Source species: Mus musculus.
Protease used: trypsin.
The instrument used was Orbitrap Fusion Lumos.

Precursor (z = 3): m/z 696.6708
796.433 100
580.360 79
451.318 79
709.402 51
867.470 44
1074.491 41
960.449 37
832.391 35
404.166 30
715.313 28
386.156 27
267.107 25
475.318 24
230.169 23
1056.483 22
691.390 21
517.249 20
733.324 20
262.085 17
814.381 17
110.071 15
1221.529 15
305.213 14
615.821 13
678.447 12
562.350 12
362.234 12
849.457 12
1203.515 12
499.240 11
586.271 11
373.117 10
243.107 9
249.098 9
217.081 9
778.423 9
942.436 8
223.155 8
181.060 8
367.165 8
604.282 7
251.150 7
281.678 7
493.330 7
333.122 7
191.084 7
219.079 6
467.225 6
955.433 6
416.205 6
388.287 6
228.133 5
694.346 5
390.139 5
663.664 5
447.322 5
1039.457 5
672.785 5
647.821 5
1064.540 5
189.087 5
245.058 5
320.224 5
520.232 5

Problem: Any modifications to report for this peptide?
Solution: Yes, it has oxidation on M10 and a TMTpro tag on K15.

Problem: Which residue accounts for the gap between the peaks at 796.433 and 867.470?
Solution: With a residue mass of 71.037, alanine (A) matches the gap of 71.037.

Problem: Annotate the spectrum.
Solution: y1 at 451.318, y2 at 580.360, y3 at 709.402, y4 at 796.433, y5 at 867.470, b2 at 267.107, b3 at 404.166, b4 at 517.249, b5 at 604.282, b6 at 733.324, b6 2+ at 367.165, b7 at 832.391, b8 at 960.449, b9 at 1074.491, b10 at 1221.529, y2-H2O at 562.350, y2-H2O 2+ at 281.678, y3-H2O at 691.390, y4-H2O at 778.423, y5-H2O at 849.457, b2-H2O at 249.098, b3-H2O at 386.156, b4-H2O at 499.240, b5-H2O at 586.271, b6-H2O at 715.313, b7-H2O at 814.381, b8-H2O at 942.436, b9-H2O at 1056.483, b10-H2O at 1203.515, int SE-CO at 189.087, int M[Oxidation]A-CO at 191.084, int SE at 217.081, int M[Oxidation]A at 219.079, int HL-CO at 223.155, int VQ at 228.133, int QN at 243.107, int HL at 251.150, int NM[Oxidation] at 262.085, int NM[Oxidation]A at 333.122, int HLSE at 467.225, Imm-H at 110.071, intact tag at 305.213

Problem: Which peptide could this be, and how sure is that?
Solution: EHHLSEVQNM[Oxidation]ASEEK[TMTpro]
ID confidence: 0.99
Competing matches: none close